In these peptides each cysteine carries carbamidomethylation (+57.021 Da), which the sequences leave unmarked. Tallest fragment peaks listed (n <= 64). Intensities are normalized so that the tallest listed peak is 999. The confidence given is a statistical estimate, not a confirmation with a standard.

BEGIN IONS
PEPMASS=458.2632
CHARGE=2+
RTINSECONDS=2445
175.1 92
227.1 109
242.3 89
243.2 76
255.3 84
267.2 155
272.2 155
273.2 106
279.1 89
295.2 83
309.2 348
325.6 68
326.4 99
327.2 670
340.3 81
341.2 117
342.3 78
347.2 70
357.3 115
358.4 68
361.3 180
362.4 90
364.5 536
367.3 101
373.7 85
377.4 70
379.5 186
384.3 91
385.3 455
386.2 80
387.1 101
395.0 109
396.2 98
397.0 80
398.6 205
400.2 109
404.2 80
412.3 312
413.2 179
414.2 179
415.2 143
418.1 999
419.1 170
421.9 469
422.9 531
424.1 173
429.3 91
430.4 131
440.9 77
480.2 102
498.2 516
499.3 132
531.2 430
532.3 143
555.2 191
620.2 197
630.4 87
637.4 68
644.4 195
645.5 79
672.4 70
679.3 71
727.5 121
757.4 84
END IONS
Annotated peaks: 175.1 = y1, 418.1 = y4, 531.2 = y5, 644.4 = y6, 757.4 = y7, 272.2 = b3, 385.3 = b4, 498.2 = b5, 555.2 = b6, 400.2 = y4-H2O, 480.2 = b5-H2O, 386.2 = b4 iso1, 419.1 = y4 iso1, 499.3 = b5 iso1, 532.3 = y5 iso1, 645.5 = y6 iso1
Ranked matches:
1. SALLLGGER (prob. 99%)
Modifications: none
Theoretical neutral mass: 914.5185 Da
Share of listed intensity explained: 35%
Backbone bonds with an ion: 6 of 8
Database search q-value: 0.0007
Source protein: Poly(3-hydroxyalkanoate) polymerase 2 (phaC-II, Q88D23)
Species: Pseudomonas putida
Precursor neutral mass: 914.512 Da

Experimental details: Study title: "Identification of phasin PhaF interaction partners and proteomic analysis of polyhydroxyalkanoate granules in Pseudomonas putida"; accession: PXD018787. organism=Pseudomonas putida KT2440. Sample conditions: strain: KT2440; material: PHA granules; medium: M63 nitrogen-limited minimal medium with 15 mM sodium octanoate; time: 24 hours; extract: glycerol gradient granule isolation. The digesting enzyme was trypsin. Acquired on LTQ Orbitrap Velos with CID. Low-resolution MS/MS; allow 0.5 m/z on fragment masses.